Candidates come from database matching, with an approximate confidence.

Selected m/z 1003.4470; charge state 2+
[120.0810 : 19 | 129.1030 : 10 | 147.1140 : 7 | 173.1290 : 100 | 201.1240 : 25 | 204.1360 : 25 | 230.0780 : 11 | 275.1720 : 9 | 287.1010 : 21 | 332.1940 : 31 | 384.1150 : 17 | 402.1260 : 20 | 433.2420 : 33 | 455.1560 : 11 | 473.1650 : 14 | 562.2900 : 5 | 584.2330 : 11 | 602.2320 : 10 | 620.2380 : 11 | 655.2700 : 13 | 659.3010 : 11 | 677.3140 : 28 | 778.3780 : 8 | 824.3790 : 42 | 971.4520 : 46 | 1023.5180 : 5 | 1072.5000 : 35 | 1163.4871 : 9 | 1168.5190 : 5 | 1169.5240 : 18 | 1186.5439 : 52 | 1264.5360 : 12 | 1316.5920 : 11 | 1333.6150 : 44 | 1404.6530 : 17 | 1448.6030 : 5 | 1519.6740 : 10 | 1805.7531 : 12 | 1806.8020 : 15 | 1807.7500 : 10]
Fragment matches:
m/z 147.1140: y(1) +K
m/z 204.1360: y(2) +G
m/z 275.1720: y(3) +A
m/z 332.1940: y(4) +G
m/z 433.2420: y(5) +T
m/z 562.2900: y(6) +E
m/z 677.3140: y(7) +S[+27.9949]
m/z 824.3790: y(8) +F
m/z 971.4520: y(9) +F
m/z 1072.5000: y(10) +T
m/z 1186.5439: y(11) +N
m/z 1333.6150: y(12) +F
m/z 1404.6530: y(13) +A
m/z 1519.6740: y(14) +D
m/z 1805.7531: y(18)
m/z 201.1240: b(2) +TV
m/z 129.1030: y(1)-H2O
m/z 659.3010: y(7)-H2O
m/z 1168.5190: y(11)-H2O
m/z 1169.5240: y(11)-NH3
m/z 1316.5920: y(12)-NH3
m/z 584.2330: b(7)-H2O
m/z 655.2700: b(8)-H2O
m/z 173.1290: a(2)
m/z 230.0780: internal GGD
m/z 287.1010: internal GGGD
m/z 120.0810: imm F
Matches: {"TVGGGDDAFNTFFS[+27.9949]ETGAGK": "90%"}
Share of listed intensity explained: 82%

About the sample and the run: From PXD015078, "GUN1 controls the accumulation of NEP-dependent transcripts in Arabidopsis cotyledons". Sample: Arabidopsis thaliana. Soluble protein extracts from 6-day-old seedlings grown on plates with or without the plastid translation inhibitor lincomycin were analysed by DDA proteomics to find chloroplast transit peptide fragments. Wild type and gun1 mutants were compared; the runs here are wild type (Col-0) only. Experimental condition: strain: Col-0; genotype: wild type; material: seedlings (cotyledons); treatment: lincomycin; time: 6 days after sowing; extract: soluble protein fraction. Peptides were generated by digestion with trypsin. Data were collected on Q Exactive.